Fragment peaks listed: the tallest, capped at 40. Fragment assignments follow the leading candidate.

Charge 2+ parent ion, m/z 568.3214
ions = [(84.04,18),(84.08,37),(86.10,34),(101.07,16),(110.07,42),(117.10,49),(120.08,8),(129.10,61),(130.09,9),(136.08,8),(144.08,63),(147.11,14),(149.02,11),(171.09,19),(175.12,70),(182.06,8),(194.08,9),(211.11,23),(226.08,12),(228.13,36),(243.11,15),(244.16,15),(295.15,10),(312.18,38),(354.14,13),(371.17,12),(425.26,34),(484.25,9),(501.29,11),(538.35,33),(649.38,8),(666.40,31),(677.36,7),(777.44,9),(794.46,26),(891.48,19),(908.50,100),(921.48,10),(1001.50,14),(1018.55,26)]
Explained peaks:
m/z 84.04: imm(Q-NH3)
m/z 86.10: imm(L/I)
m/z 101.07: imm(Q)
m/z 110.07: imm(H)
m/z 175.12: y1
m/z 211.11: b2-NH3
m/z 228.13: b2
m/z 243.11: int. QN
m/z 295.15: y2-NH3
m/z 312.18: y2
m/z 371.17: int. QNQ
m/z 425.26: y3
m/z 484.25: int. NQQL
m/z 538.35: y4
m/z 649.38: y5-NH3
m/z 666.40: y5
m/z 777.44: y6-NH3
m/z 794.46: y6
m/z 891.48: y7-NH3
m/z 908.50: y7
ID: VQNQQLLHR - 99%
Mods: none | Elemental formula: C48H82N18O14 | Calculated monoisotopic mass: 1134.6258 Da | Precursor mass error: +2.2 ppm | Protein match: Putative methionyl-tRNA synthetase (G4V705) | Species: Schistosoma mansoni | Precursor neutral mass: 1134.628 Da

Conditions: Species of origin: Schistosoma mansoni. The sample: material: male posterior third (back end); time: adult, 45 days after mouse infection; sex: male. Proteolysis was carried out with trypsin.